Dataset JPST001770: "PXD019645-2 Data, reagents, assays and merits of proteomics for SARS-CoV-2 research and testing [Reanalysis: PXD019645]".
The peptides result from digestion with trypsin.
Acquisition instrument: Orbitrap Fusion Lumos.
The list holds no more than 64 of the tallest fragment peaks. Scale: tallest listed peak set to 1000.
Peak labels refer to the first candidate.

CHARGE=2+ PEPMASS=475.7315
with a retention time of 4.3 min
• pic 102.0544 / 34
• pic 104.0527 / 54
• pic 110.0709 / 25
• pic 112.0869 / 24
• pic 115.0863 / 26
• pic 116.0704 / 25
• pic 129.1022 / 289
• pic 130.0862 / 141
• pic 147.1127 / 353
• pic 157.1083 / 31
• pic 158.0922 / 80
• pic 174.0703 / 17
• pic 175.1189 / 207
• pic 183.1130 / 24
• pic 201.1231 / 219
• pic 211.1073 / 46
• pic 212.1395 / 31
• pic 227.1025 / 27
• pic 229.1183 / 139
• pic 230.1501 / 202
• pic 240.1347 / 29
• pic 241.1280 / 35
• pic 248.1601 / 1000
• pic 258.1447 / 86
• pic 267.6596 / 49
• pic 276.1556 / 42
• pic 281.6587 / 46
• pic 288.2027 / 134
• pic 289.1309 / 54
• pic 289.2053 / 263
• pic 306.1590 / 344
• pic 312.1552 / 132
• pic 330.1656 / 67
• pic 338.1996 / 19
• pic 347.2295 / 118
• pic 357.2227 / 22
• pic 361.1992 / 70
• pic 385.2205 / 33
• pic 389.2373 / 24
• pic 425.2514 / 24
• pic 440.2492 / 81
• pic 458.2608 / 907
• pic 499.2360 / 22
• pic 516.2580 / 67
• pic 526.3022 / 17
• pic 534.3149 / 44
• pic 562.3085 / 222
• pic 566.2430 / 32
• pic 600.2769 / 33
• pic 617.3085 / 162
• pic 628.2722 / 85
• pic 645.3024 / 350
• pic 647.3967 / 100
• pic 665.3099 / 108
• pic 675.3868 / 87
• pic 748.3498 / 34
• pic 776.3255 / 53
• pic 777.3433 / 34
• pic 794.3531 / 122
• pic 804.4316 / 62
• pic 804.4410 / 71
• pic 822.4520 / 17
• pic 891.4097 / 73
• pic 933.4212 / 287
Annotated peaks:
- 175.12: y1 +R
- 306.16: y2 +M
- 566.24: y4 +ME
- 665.31: y5 +V
- 794.35: y6 +E
- 385.22: b3 +REV
- 516.26: b4 +M
- 645.30: b5 +E
- 157.11: y1-H2O
- 158.09: y1-NH3
- 289.13: y2-NH3
- 499.24: b4-NH3
- 628.27: b5-NH3
- 357.22: a3
- 617.31: a5
- 102.05: immonium E
- 104.05: immonium M
- 112.09: immonium R-NH3
Top hit: REVMEMR (0.99)
PTMs: none
Monoisotopic mass: 949.4474 Da
Intensity explained: 24%
Backbone bonds with an ion: 6 of 6
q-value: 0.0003
Neutral mass: 949.448 Da
Residues the ladder does not order: none